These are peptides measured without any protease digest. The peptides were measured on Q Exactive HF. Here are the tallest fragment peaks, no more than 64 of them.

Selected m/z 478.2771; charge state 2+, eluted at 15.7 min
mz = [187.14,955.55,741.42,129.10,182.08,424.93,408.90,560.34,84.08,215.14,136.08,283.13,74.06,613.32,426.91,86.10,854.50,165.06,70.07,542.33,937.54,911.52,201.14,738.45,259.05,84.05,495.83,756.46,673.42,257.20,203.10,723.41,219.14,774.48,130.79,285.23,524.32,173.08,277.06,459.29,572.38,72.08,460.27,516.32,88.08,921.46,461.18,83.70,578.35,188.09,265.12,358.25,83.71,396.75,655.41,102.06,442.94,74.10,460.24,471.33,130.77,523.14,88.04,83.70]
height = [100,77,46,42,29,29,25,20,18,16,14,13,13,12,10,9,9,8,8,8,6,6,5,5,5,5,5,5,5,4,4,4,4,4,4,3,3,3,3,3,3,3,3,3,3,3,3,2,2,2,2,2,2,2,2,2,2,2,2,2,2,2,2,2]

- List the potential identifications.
  TLKKTTTY
Reliability: 0.99

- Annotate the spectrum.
    182.08 y1
  283.13 y2
  613.32 y5
  741.42 y6
  854.50 y7
  215.14 b2
  471.33 b4
  572.38 b5
  673.42 b6
  774.48 b7
  265.12 y2-18
  723.41 y6-18
  655.41 b6-18
  756.46 b7-18
  74.06 a1
  187.14 a2
  955.55 parent
  203.10 TT internal
  257.20 KK internal
  358.25 KKT internal
  459.29 KKTT internal
  84.08 K-17 immonium
  86.10 L/I immonium
  136.08 Y immonium

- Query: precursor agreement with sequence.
  The calculated m/z equals 478.2766; accordingly, the error equals +1.1 ppm.

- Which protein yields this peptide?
  Junction plakoglobin (JUP, P14923), residues 54 to 61.

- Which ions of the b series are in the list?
  b2, b4, b5, b6 and b7.

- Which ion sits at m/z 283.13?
  Assignment for m/z 283.13: y2, i.e. the last 2 residues (TY), charge 1+.